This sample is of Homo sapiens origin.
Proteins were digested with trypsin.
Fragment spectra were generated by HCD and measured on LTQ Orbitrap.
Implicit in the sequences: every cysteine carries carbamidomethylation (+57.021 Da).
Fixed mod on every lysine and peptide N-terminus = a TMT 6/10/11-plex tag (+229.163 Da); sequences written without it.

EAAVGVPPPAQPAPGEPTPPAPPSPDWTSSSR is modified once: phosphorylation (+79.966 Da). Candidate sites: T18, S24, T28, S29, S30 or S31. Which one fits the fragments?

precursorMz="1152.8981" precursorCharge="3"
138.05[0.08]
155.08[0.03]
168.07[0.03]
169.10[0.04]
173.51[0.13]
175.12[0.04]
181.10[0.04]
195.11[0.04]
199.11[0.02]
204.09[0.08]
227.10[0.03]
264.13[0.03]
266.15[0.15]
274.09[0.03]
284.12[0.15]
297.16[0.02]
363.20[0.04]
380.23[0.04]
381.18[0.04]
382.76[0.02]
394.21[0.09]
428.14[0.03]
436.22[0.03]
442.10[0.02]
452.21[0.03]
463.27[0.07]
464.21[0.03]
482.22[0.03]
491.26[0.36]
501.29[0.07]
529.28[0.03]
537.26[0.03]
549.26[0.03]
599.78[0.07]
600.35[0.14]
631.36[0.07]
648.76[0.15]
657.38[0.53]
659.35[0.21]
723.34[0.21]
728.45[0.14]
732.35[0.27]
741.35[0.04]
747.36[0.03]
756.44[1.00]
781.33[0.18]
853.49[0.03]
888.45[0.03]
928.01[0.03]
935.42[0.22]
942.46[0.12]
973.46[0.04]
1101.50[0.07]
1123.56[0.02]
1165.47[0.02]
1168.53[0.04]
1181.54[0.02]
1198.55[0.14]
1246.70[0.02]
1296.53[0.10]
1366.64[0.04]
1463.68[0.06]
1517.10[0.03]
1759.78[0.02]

Ion(s) y5 at 537.26, y6 at 723.34 and y8 at 935.42: match for S24, no match for T28. It is S24, and not S29, that fits y5 at 537.26, y6 at 723.34 and y8 at 935.42. Ion(s) y11++ at 648.76, y14++ at 781.33 and y11 at 1296.53: match for S24, no match for T18. Modification site S24, peptide EAAVGVPPPAQPAPGEPTPPAPPS(ph)PDWTSSSR.

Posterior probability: 99%
Peak annotations:
756.44: b6
657.38: b5
491.26: int. PPPAQ
732.35: y14-H3PO4++
935.42: y8
723.34: y6
781.33: y14++
284.12: int. PGE
648.76: y11++
266.15: int. PPA
728.45: a6
1198.55: y11-H3PO4
600.35: b4
1296.53: y11
394.21: int. PPAQ
599.78: y11-H3PO4++
501.29: b3
1101.50: y10-H3PO4
1463.68: y14-H3PO4
363.20: int. PPPA
175.12: y1
195.11: int. PP
169.10: int. PA
181.10: int. PT-H2O
381.18: int. PGEP
1366.64: y13-H3PO4
537.26: y5
436.22: y4
227.10: int. EP
482.22: int. PGEPT
155.08: int. PG
452.21: int. PAPGE
853.49: b7
549.26: int. PAPGEP
1759.78: y16
199.11: int. PT
297.16: int. PAQ
1246.70: b11